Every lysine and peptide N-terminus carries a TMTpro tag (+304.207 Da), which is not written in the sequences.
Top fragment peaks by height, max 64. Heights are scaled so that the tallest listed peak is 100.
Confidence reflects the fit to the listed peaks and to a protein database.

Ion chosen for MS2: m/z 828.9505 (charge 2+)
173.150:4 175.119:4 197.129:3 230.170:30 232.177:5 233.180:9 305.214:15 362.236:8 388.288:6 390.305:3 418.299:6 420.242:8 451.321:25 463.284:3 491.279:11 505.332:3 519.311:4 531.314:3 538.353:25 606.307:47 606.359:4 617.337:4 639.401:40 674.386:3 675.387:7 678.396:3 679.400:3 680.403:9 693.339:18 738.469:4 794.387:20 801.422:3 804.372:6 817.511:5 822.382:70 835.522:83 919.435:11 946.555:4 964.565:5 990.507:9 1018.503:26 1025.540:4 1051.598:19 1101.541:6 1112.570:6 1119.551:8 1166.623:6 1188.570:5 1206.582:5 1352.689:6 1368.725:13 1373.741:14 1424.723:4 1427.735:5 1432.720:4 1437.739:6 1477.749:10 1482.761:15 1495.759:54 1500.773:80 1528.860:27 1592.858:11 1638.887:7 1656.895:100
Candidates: {"GEDSEPVTSK": 0.99}
Modifications: only the fixed ones; Molecular formula: C58[13C]14H119N13[15N]4O26; Mass error: +0.1 ppm; Protein: Protein enabled homolog (ENAH, Q8N8S7); Residues the ladder does not order: none
Fragment matches: 197.129 internal PV; 305.214 intact tag; 362.236 b1; 451.321 y1; 463.284 a2; 491.279 b2; 538.353 y2; 606.307 b3; 639.401 y3; 693.339 b4; 738.469 y4; 794.387 a5; 804.372 b5-H2O; 817.511 y5-H2O; 822.382 b5; 835.522 y5; 919.435 b6; 946.555 y6-H2O; 964.565 y6; 990.507 a7; 1018.503 b7; 1051.598 y7; 1101.541 b8-H2O; 1119.551 b8; 1166.623 y8; 1188.570 b9-H2O; 1206.582 b9; 1656.895 precursor

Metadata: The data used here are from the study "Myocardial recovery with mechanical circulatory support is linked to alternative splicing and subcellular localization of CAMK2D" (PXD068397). The sample originates from Homo sapiens. Proteins were subjected to digestion with trypsin. Analysis was carried out on Q Exactive HF-X. Where isotope peaks gave a fragment's charge, it was converted to its singly charged m/z.